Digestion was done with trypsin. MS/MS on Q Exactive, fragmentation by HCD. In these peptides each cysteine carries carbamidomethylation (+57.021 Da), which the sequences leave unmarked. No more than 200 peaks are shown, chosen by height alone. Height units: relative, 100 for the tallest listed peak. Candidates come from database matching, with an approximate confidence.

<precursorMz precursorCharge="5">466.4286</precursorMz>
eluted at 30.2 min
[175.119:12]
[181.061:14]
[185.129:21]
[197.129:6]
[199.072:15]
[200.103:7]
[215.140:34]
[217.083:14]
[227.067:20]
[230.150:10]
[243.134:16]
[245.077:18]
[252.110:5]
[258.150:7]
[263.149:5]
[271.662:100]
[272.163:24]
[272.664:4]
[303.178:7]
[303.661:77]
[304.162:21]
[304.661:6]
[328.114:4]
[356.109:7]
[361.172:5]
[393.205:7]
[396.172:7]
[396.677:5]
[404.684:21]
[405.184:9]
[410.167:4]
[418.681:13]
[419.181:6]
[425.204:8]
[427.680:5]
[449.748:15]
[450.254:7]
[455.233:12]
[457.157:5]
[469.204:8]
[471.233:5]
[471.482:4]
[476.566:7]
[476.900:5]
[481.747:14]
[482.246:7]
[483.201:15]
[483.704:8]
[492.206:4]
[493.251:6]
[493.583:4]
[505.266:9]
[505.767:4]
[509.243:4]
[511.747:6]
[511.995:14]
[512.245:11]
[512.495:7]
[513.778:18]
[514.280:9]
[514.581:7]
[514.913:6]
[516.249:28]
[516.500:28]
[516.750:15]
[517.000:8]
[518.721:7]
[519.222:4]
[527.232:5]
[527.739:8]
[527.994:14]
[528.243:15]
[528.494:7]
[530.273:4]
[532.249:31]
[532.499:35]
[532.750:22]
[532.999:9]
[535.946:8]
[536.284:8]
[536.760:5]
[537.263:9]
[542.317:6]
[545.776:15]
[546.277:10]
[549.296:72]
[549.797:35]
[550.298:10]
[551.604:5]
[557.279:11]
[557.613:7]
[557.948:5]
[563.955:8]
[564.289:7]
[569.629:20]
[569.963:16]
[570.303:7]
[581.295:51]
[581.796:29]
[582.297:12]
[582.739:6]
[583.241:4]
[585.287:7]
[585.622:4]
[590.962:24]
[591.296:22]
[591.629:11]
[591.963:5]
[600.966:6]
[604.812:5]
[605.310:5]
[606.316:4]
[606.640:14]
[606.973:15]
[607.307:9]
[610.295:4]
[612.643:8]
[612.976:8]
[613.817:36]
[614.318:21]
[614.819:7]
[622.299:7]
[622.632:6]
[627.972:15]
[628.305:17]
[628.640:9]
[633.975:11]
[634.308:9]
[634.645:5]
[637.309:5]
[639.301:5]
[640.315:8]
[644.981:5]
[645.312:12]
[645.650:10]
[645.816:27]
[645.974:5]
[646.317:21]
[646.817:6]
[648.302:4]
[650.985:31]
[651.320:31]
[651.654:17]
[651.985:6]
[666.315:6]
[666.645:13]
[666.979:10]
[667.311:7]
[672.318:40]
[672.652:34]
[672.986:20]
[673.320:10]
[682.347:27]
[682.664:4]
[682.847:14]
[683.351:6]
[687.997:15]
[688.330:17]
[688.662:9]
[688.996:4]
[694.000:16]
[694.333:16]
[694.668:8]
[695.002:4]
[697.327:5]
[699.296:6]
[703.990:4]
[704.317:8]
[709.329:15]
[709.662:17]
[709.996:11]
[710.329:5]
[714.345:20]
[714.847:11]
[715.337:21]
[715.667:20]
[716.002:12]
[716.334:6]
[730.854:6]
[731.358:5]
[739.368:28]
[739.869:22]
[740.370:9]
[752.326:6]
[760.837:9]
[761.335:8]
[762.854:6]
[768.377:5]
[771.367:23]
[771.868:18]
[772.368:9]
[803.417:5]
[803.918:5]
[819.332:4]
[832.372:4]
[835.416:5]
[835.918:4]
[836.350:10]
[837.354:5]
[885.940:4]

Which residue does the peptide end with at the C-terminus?
The residue is arginine (R).

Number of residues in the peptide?
Its length is 19 residues.

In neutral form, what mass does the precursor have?
Subtract 1.00728 from the m/z and multiply the result by 5: 2327.107 Da.

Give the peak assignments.
y1 175.119
y2 303.178
y4 2+ 303.661
y5 2+ 361.172
y6 2+ 425.204
y7 2+ 481.747
y8 2+ 545.776
y9 2+ 581.295
y10 2+ 645.816
y11 2+ 714.345
y11 3+ 476.566
y12 2+ 771.367
y12 3+ 514.581
y13 2+ 835.416
y13 3+ 557.279
y14 2+ 885.940
y14 3+ 590.962
y15 3+ 633.975
y16 3+ 672.318
y17 3+ 715.337
b2 185.129
y4-CH4SO 542.317
y4-CH4SO 2+ 271.662
y5-NH3 704.317
y6-NH3 832.372
y6-CH4SO 2+ 393.205
y7-CH4SO 2+ 449.748
y8-CH4SO 2+ 513.778
y8-NH3 2+ 537.263
y9-CH4SO 2+ 549.296
y10-CH4SO 2+ 613.817
y10-NH3 2+ 637.309
y11-CH4SO 2+ 682.347
y12-CH4SO 2+ 739.368
y12-NH3 2+ 762.854
y13-CH4SO 2+ 803.417
y4-CH4SO 2+ 13C 272.163
y4-CH4SO 2+ 13C2 272.664
y4 2+ 13C 304.162
y4 2+ 13C2 304.661
y7-CH4SO 2+ 13C 450.254
y11 3+ 13C 476.900
y7 2+ 13C 482.246
y8-CH4SO 2+ 13C 514.280
y12 3+ 13C 514.913
y8 2+ 13C 546.277
y9-CH4SO 2+ 13C 549.797
y9-CH4SO 2+ 13C2 550.298
y13 3+ 13C 557.613
y13 3+ 13C2 557.948
y9 2+ 13C 581.796
y9 2+ 13C2 582.297
y14 3+ 13C 591.296
y14 3+ 13C2 591.629
y14 3+ 13C3 591.963
y10-CH4SO 2+ 13C 614.318
y10-CH4SO 2+ 13C2 614.819
y15 3+ 13C 634.308
y15 3+ 13C2 634.645
y10 2+ 13C 646.317
y10 2+ 13C2 646.817
y16 3+ 13C 672.652
y16 3+ 13C2 672.986
y16 3+ 13C3 673.320
y11-CH4SO 2+ 13C 682.847
y11-CH4SO 2+ 13C2 683.351
y11 2+ 13C 714.847
y17 3+ 13C 715.667
y17 3+ 13C2 716.002
y17 3+ 13C3 716.334
y12-CH4SO 2+ 13C 739.869
y12-CH4SO 2+ 13C2 740.370
y12 2+ 13C 771.868
y12 2+ 13C2 772.368
y13-CH4SO 2+ 13C 803.918
y13 2+ 13C 835.918

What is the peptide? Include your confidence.
#1 ALEDETKNHEAQIQDM[Oxidation]RQR [0.99]